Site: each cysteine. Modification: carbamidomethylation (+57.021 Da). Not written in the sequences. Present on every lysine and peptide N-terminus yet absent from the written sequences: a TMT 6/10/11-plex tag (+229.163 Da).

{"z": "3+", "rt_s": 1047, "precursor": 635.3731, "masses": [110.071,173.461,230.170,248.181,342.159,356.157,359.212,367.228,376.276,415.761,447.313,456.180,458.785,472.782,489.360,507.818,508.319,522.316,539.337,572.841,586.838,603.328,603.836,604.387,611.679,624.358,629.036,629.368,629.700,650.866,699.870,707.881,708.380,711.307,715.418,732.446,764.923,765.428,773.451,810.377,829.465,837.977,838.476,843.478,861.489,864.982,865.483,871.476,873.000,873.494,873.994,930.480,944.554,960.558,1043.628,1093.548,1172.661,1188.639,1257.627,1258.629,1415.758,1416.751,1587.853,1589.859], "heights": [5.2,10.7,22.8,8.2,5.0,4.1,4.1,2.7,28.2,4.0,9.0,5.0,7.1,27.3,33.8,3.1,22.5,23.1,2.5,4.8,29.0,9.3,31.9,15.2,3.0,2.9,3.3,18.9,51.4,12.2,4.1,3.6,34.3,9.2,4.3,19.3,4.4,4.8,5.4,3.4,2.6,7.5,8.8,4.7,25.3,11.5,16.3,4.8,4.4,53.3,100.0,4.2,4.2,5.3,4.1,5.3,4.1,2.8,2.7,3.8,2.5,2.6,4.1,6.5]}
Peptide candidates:
#1 EKNNVEQDLK - 0.99
Precursor mass error: -0.4 ppm | Intensity explained: 51% | Backbone bonds with an ion: 9 of 9 | From protein: Epidermal growth factor receptor substrate 15 (EPS15, P42566) | Position in protein: 348-357 | Order not shown by the fragments: none
Explained peaks: 376.276 is y1 +K, 489.360 is y2 +L, 604.387 is y3 +D, 732.446 is y4 +Q, 861.489 is y5 +E, 960.558 is y6 +V, 1188.639 is y8 +NN, 773.451 is y9 2+ +K, 359.212 is b1 +E, 415.761 is b3 2+ +KN, 944.554 is b4 +N, 472.782 is b4 2+, 1043.628 is b5 +V, 522.316 is b5 2+, 1172.661 is b6 +E, 586.838 is b6 2+, 650.866 is b7 2+ +Q, 1415.758 is b8 +D, 708.380 is b8 2+, 764.923 is b9 2+ +L, 715.418 is y4-NH3, 843.478 is y5-H2O, 699.870 is b8-NH3 2+, 629.368 is precursor-H2O 3+, 629.700 is precursor-NH3 3+, 230.170 is cleaved tag, 765.428 is b9 2+ isotope, 1416.751 is b8 isotope

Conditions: The biological source of the sample is Homo sapiens. Sample conditions: material: sperm from semen; clinical group: normal. Digested with trypsin. Fragmentation by HCD; spectra measured on Orbitrap Fusion.